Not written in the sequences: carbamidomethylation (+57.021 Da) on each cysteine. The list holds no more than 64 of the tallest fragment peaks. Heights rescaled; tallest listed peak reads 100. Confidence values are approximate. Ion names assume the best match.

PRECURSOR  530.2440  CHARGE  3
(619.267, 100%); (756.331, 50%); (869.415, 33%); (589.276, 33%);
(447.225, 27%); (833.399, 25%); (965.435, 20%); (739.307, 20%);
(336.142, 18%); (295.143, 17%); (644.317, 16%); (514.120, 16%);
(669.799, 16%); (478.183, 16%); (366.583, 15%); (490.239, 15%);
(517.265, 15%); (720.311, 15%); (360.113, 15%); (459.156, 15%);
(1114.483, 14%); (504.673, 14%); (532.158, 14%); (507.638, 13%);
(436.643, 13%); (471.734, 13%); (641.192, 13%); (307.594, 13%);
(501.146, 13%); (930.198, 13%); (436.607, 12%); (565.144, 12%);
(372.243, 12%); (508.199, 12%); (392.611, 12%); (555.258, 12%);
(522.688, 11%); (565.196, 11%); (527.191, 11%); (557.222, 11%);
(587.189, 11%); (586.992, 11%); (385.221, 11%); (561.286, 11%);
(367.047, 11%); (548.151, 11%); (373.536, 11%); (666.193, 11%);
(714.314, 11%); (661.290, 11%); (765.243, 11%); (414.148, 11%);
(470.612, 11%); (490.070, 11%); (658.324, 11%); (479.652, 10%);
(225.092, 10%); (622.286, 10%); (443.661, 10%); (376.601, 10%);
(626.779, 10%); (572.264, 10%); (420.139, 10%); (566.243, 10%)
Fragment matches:
m/z 447.225: y4
m/z 619.267: y6
m/z 756.331: y7
m/z 869.415: y8
m/z 1114.483: y10
m/z 669.799: y12^2
m/z 589.276: b5
m/z 295.143: b5^2
m/z 720.311: b6
m/z 833.399: b7
m/z 739.307: y7-NH3
m/z 661.290: y12-NH3^2
m/z 561.286: a5
Top hit: HLSHNMLHGDGTNR
Probability correct: 0.90
Precursor neutral mass: 1587.710 Da; Termini: one end was not made by the enzyme

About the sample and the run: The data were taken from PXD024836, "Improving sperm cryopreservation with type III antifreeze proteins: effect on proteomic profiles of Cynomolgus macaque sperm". Recorded for this sample: organism: Macaca fascicularis; material: sperm. Proteins were subjected to digestion with trypsin. The instrument was timsTOF Pro.